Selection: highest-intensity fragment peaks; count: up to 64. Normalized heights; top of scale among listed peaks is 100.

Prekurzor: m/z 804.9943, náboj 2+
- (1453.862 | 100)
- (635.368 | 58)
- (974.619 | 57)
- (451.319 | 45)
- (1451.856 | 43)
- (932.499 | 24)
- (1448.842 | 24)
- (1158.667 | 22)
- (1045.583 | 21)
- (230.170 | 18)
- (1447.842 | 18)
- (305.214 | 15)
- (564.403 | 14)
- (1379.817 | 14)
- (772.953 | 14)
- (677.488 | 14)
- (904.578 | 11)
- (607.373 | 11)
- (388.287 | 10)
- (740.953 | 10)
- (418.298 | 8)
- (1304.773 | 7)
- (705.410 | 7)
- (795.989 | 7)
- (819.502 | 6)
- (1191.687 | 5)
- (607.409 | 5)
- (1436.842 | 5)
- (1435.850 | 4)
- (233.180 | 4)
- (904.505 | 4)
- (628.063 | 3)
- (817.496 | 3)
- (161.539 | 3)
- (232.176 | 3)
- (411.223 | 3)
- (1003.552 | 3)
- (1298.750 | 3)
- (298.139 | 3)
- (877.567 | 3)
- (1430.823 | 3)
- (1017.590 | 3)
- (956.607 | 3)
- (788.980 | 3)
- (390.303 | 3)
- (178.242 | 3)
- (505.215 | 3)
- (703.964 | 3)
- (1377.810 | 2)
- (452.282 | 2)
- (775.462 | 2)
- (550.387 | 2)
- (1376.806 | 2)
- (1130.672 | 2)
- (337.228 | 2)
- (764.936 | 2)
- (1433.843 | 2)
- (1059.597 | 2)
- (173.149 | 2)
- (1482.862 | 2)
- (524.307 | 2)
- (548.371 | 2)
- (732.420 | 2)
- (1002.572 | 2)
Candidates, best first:
1. (tmtpro)-IGTEPSLGVK(tmtpro) 0.98
Mods: a TMTpro tag on the N-terminus and a TMTpro tag on K10; Calculated mass: 1607.9744 Da; Precursor error: -0.2 ppm; Bond coverage: 5 of 9; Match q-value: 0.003; Measured neutral mass: 1607.974 Da
Explained peaks:
- (1453.862 | 100) [n/a]
- (635.368 | 58) [n/a]
- (974.619 | 57) [n/a]
- (451.319 | 45) [y1+]
- (1451.856 | 43) [n/a]
- (932.499 | 24) [n/a]
- (1448.842 | 24) [n/a]
- (1158.667 | 22) [b9+]
- (1045.583 | 21) [n/a]
- (230.170 | 18) [n/a]
- (1447.842 | 18) [n/a]
- (305.214 | 15) [cleaved tag]
- (564.403 | 14) [n/a]
- (1379.817 | 14) [n/a]
- (772.953 | 14) [n/a]
- (677.488 | 14) [n/a]
- (904.578 | 11) [y6+]
- (607.373 | 11) [n/a]
- (388.287 | 10) [n/a]
- (740.953 | 10) [n/a]
- (418.298 | 8) [b1+]
- (1304.773 | 7) [n/a]
- (705.410 | 7) [b4+]
- (795.989 | 7) [precursor-H2O++]
- (819.502 | 6) [n/a]
- (1191.687 | 5) [y9+]
- (607.409 | 5) [y3+]
- (1436.842 | 5) [n/a]
- (1435.850 | 4) [n/a]
- (233.180 | 4) [n/a]
- (904.505 | 4) [n/a]
- (628.063 | 3) [n/a]
- (817.496 | 3) [n/a]
- (161.539 | 3) [n/a]
- (232.176 | 3) [n/a]
- (411.223 | 3) [n/a]
- (1003.552 | 3) [n/a]
- (1298.750 | 3) [n/a]
- (298.139 | 3) [n/a]
- (877.567 | 3) [n/a]
- (1430.823 | 3) [n/a]
- (1017.590 | 3) [n/a]
- (956.607 | 3) [n/a]
- (788.980 | 3) [n/a]
- (390.303 | 3) [a1+]
- (178.242 | 3) [n/a]
- (505.215 | 3) [n/a]
- (703.964 | 3) [n/a]
- (1377.810 | 2) [n/a]
- (452.282 | 2) [n/a]
- (775.462 | 2) [n/a]
- (550.387 | 2) [y2+]
- (1376.806 | 2) [n/a]
- (1130.672 | 2) [a9+]
- (337.228 | 2) [n/a]
- (764.936 | 2) [n/a]
- (1433.843 | 2) [n/a]
- (1059.597 | 2) [b8+]
- (173.149 | 2) [n/a]
- (1482.862 | 2) [n/a]
- (524.307 | 2) [n/a]
- (548.371 | 2) [a3+]
- (732.420 | 2) [n/a]
- (1002.572 | 2) [b7+]

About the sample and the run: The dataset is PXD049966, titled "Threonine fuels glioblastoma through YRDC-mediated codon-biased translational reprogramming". The sample derives from Homo sapiens. Digest: trypsin. Acquisition details: instrument Orbitrap Fusion Lumos, fragmentation HCD.